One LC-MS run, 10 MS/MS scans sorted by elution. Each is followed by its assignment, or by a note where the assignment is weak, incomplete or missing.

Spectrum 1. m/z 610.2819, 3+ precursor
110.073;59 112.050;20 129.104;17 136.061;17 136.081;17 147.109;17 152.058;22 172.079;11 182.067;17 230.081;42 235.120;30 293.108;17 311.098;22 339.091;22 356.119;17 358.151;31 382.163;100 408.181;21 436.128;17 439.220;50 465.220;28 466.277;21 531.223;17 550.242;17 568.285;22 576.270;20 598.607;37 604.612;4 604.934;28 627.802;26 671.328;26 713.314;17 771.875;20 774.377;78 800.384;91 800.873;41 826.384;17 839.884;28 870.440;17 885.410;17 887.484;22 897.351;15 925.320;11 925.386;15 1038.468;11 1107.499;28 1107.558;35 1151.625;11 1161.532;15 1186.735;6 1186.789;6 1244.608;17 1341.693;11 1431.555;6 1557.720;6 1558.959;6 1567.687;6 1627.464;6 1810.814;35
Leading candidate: DNGSNPHGYLPTHYEK [99%]
Theoretical neutral mass: 1827.8176 Da
Bonds covered: 8 of 15
Fragment ions:
y3 439.220
y4 576.270
y6 774.377
y9 1107.558
y10 1244.608
y11 2+ 671.328
y13 2+ 771.875
y14 2+ 800.384
b2 230.081
y1-H2O 129.104
y7-NH3 870.440
b4-H2O 356.119
p-NH3 3+ 604.612
int HGY 358.151
int THYE 531.223
int PHGYL 568.285
immonium H 110.073

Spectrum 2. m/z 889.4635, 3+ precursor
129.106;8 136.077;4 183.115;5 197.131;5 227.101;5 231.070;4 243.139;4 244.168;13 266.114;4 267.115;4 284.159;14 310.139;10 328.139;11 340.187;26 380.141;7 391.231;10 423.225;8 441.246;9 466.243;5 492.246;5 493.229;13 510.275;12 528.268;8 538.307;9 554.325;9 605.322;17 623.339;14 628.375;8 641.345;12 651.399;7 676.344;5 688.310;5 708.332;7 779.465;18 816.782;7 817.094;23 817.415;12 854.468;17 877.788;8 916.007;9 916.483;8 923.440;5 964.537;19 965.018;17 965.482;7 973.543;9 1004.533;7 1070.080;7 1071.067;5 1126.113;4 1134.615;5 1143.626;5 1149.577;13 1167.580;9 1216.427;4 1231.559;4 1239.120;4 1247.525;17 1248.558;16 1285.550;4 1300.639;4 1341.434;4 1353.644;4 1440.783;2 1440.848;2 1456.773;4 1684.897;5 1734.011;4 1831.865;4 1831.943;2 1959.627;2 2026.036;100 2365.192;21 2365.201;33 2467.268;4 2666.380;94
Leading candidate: ISTPELPPPVFIKPES(ph)PEPVSTPK [90%]
Theoretical neutral mass: 2665.3656 Da
Bonds covered: 8 of 23
Species: Arabidopsis thaliana
Fragment ions:
y2 244.168
y6 628.375
y8 854.468
y16 1831.943
y16 2+ 916.483
y17 2+ 965.018
y18 2026.036
y19 2+ 1070.080
y21 2365.201
b5 528.268
b6 641.345
y11-H3PO4 1149.577
y17-H3PO4 2+ 916.007
y18-H3PO4 2+ 964.537
y18-H2O 2+ 1004.533
b2-H2O 183.115
b3-H2O 284.159
b6-H2O 623.339
int PEL 340.187
int PEPV 423.225
int PPPVF 538.307

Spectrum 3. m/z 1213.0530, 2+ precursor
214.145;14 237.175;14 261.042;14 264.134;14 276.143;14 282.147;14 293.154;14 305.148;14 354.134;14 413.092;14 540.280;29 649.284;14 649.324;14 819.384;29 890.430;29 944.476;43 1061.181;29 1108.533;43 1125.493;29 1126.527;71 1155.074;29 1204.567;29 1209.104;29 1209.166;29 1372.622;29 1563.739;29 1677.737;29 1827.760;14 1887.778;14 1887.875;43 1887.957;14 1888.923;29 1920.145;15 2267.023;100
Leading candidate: S(ph)APTTPINQNAAAAFAAVSEEER [60%]; SAPTT(ph)PINQNAAAAFAAVSEEER [25%]; SAPT(ph)TPINQNAAAAFAAVSEEER [5%]
Positional isomers that this scan does not fully resolve.
Fragment ions for the leading candidate:
y5 649.284
y7 819.384
y8 890.430
y10 1108.533
y15 1563.739
y18 1887.957
y18 2+ 944.476
b17 1677.737
p-NH3 2+ 1204.567

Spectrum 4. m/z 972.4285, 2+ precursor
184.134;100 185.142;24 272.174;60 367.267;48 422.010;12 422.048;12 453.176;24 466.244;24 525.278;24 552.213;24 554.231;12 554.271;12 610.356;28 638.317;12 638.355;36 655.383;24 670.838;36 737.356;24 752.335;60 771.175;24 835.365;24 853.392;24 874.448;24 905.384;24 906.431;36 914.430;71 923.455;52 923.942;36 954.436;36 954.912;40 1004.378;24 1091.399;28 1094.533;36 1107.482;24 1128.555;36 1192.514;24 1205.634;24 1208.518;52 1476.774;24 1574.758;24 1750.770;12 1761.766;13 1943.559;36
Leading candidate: VPEAQITNSAT(ph)PTTT(ph)PR [70%]; VPEAQITNS(ph)ATPTTT(ph)PR [15%]; VPEAQITNSAT(ph)PTT(ph)TPR [10%]
Positional isomers that this scan does not fully resolve.
Fragment ions for the leading candidate:
y2 272.174
y3 453.176
y4 554.231
y6 752.335
y8 1004.378
y9 1091.399
b6 638.355
b11 1192.514
y7-H3PO4 835.365
y10-H3PO4 1107.482
y11-H3PO4 1208.518
b11-H3PO4 1094.533
a6 610.356
p-H3PO4 2+ 923.455

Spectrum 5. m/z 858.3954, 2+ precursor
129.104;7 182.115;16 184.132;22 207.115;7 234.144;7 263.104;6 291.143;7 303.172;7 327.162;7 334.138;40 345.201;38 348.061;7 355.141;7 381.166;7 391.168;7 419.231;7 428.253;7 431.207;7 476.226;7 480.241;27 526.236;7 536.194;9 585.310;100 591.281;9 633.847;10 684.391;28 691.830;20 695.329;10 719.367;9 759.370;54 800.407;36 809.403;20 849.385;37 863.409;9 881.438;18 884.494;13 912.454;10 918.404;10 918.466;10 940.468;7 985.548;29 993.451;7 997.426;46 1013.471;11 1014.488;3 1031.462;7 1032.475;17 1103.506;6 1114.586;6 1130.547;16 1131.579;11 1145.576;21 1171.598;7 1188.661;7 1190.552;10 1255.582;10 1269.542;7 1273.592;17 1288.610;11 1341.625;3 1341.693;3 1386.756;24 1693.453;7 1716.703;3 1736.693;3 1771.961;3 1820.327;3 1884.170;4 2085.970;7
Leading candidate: AFDLGSKPEGTSTPT(ph)K [55%]; AFDLGSKPEGTST(ph)PTK [35%]
Positional isomers that this scan does not fully resolve.
Fragment ions for the leading candidate:
y4 526.236
y9 997.426
y13 2+ 691.830
b3 334.138
b6 591.281
b7 719.367
b12 1190.552
y1-H2O 129.104
y4-H3PO4 428.253
y11-H3PO4 1114.586
y12-H3PO4 1171.598
b13-H2O 1273.592
p-H3PO4 2+ 809.403
p-H2O 2+ 849.385

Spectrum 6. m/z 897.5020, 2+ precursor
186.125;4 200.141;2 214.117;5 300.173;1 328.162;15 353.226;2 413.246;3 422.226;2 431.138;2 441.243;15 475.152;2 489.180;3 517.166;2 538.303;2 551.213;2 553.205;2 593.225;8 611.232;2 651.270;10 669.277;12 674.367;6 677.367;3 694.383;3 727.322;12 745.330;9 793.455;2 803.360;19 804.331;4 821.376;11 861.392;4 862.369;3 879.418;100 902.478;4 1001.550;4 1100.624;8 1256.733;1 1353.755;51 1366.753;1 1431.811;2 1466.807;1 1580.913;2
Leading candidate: NVNLPGVVVDLPTLTDK [99%]
Theoretical neutral mass: 1792.9935 Da
Bonds covered: 9 of 16
Fragment ions:
y6 674.367
y8 902.478
y9 1001.550
y10 1100.624
y12 1256.733
y13 1353.755
y15 1580.913
b2 214.117
b3 328.162
b4 441.243
b5 538.303
b7 694.383
b8 793.455
b14 1431.811
b7-NH3 677.367
a2 186.125
a3 300.173

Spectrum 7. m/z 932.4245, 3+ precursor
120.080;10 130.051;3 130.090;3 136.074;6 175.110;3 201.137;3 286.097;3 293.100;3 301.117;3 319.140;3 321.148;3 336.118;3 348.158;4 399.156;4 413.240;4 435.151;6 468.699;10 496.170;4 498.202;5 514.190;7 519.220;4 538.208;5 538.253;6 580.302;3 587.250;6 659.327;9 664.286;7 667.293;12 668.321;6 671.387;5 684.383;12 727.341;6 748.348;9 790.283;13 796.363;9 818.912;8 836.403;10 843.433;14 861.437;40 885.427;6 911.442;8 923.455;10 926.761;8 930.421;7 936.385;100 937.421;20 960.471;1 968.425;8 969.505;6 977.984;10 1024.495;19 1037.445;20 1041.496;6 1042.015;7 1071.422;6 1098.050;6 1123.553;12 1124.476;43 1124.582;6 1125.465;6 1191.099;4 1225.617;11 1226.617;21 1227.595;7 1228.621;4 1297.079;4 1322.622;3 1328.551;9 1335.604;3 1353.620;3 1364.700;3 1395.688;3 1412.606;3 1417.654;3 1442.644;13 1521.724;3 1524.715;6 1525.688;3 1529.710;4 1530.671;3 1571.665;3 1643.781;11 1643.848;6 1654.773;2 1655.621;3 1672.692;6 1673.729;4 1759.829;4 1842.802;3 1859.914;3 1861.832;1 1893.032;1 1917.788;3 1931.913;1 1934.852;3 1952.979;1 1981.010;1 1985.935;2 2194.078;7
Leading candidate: TTYGDPLIYVTENGFSTPGDEDFEK [99%]
Theoretical neutral mass: 2794.2498 Da
Bonds covered: 14 of 24
Fragment ions:
y4 538.253
y5 667.293
y8 936.385
y8 2+ 468.699
y9 1037.445
y9 2+ 519.220
y10 1124.476
y12 1328.551
y14 1571.665
y15 1672.692
y17 1934.852
y23 2+ 1297.079
b5 538.208
b7 748.348
b8 861.437
b9 1024.495
b10 1123.553
b14 1524.715
y17-NH3 1917.788
b3-H2O 348.158
b8-H2O 843.433
b15-NH3 1654.773
a2 175.110
p-NH3 3+ 926.761
int NGF 319.140
int YGD 336.118
immonium F 120.080
immonium Y 136.074

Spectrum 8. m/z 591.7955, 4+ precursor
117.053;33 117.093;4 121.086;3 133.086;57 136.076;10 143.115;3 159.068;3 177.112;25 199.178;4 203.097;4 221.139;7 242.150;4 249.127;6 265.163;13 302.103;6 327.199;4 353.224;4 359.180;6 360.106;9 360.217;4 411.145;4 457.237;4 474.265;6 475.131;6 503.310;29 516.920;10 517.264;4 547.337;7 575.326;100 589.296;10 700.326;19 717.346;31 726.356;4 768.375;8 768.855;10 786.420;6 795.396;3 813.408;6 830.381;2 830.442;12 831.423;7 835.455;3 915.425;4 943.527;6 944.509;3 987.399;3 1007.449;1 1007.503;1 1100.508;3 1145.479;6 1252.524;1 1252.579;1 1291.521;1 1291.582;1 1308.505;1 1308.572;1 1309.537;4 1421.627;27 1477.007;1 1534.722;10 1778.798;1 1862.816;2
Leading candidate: KKDEGLDEDDYLLLQDNNVK [90%]
Theoretical neutral mass: 2363.1492 Da
Bonds covered: 8 of 19
Fragment ions:
y4 474.265
y5 589.296
y6 717.346
y6 2+ 359.180
y7 830.442
y8 943.527
b8 915.425
b10 1145.479
b11 1308.572
b12 1421.627
b13 1534.722
y4-NH3 457.237
y6-NH3 700.326
y7-NH3 813.408
b7-H2O 768.375
b11-NH3 1291.521
b19-H2O 2+ 1100.508
int DED 360.106
int DEDD 475.131
immonium Y 136.076

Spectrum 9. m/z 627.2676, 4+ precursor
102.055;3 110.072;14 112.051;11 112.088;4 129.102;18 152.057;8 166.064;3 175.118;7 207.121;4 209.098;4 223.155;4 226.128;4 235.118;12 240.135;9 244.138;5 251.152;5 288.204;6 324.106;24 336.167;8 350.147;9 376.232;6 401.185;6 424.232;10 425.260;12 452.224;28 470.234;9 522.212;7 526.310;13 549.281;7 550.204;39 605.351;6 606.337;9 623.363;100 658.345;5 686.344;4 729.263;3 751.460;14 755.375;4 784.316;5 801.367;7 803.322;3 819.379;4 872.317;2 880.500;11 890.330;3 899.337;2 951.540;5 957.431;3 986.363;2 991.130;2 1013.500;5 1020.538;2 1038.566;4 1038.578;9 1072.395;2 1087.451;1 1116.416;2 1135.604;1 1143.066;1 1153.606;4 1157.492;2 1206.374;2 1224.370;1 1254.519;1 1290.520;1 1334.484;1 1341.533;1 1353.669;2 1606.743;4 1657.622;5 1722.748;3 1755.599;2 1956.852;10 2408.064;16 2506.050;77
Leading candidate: RS(ph)PEPHDSS(ph)EADSAEKPTHIR [75%]; RS(ph)PEPHDS(ph)SEADSAEKPTHIR [20%]
Positional isomers that this scan does not fully resolve.
Fragment ions for the leading candidate:
y1 175.118
y2 288.204
y3 425.260
y4 526.310
y5 623.363
y6 751.460
y6 2+ 376.232
y7 880.500
y8 951.540
y9 1038.566
y10 1153.606
y12 1353.669
y15 1722.748
y17 1956.852
b2 324.106
b4 550.204
b6 784.316
b7 899.337
b8 986.363
b15 1755.599
y5-H2O 605.351
y5-NH3 606.337
y10-H2O 1135.604
y14-H3PO4 2+ 755.375
b2-H3PO4 226.128
b4-H3PO4 452.224
b5-H3PO4 549.281
b6-H3PO4 686.344
b7-H3PO4 801.367
b7-H3PO4 2+ 401.185
b13-H3PO4 2+ 729.263
b15-H3PO4 1657.622
p 2506.050
int HI-CO 223.155
int PH 235.118
int HI 251.152
int PTH 336.167
int PHD 350.147
immonium E 102.055
immonium H 110.072
immonium R-NH3 112.088

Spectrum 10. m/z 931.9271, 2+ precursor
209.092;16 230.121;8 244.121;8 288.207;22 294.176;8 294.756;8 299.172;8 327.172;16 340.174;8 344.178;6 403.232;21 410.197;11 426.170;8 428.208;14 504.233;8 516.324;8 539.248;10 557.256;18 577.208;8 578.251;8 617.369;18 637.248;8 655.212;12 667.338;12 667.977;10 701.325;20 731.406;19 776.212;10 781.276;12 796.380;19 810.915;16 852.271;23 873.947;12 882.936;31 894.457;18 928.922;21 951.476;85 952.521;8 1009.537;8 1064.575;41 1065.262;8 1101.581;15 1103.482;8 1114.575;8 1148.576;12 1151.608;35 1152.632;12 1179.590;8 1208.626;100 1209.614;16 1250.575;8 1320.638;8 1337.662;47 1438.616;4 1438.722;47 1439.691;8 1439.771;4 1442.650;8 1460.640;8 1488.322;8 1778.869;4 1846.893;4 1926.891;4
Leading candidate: SGS(ph)LTEGSLGYNTIDLR [80%]; S(ph)GSLTEGSLGYNTIDLR [20%]
Positional isomers that this scan does not fully resolve.
Fragment ions for the leading candidate:
y2 288.207
y3 403.232
y4 516.324
y5 617.369
y6 731.406
y7 894.457
y8 951.476
y9 1064.575
y10 1151.608
y11 1208.626
y12 1337.662
y13 1438.722
b14 1460.640
y12-NH3 1320.638
y15-H3PO4 2+ 810.915
b4-H3PO4 327.172
b5-H3PO4 428.208
b6-H3PO4 557.256
b8-H2O 781.276
p-H3PO4 2+ 882.936

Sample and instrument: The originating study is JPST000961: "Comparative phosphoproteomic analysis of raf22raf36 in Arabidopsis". The biological source of the sample is Arabidopsis thaliana. Proteolysis: trypsin. Spectra were acquired on TripleTOF 5600.